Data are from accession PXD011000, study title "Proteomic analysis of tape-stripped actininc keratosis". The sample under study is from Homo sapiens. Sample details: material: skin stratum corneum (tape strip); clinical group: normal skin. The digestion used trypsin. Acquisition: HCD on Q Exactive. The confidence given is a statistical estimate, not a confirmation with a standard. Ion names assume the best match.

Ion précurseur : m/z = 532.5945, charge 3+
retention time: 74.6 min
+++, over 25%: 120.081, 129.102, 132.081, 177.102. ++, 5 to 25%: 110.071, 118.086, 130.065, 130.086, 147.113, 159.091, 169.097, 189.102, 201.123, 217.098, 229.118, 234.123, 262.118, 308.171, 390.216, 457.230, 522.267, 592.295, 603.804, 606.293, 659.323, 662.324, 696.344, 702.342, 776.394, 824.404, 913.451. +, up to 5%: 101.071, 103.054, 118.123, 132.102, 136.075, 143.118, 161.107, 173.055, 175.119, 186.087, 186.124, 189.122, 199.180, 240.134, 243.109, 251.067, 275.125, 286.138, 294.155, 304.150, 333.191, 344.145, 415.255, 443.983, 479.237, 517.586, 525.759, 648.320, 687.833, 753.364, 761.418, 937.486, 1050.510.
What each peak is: 101.071 is imm Q | 110.071 is imm H | 120.081 is imm F | 129.102 is y1-H2O | 130.086 is y1-NH3 | 147.113 is y1 | 159.091 is imm W | 177.102 is a1 | 186.087 is internal GQ | 201.123 is internal LS | 234.123 is a2 | 243.109 is internal GQG | 262.118 is b2 | 275.125 is internal HH | 294.155 is internal GVH | 308.171 is internal HGL | 333.191 is y2 | 390.216 is y3 | 457.230 is y8++ | 525.759 is y9++ | 603.804 is y11++ | 606.293 is y5 | 659.323 is y12-NH3++ | 687.833 is y13-NH3++ | 696.344 is y13++ | 702.342 is y6-NH3 | 776.394 is y7 | 913.451 is y8 | 1050.510 is y9
Call: [Carbamidomethyl]-FGQGVHHGLSEGWK
Confidence: high
Other contenders: none found
Modified residues: carbamidomethylation on the N-terminus
Theoretical neutral mass: 1594.7641 Da
Error: -1.5 ppm
Bonds covered: 10 of 13
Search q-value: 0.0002
Protein match: Suprabasin (SBSN, Q6UWP8)
Protein's organism: Homo sapiens
Observed mass: 1594.762 Da
Residues the ladder does not order: G4-V5, G8-L9, S10-E11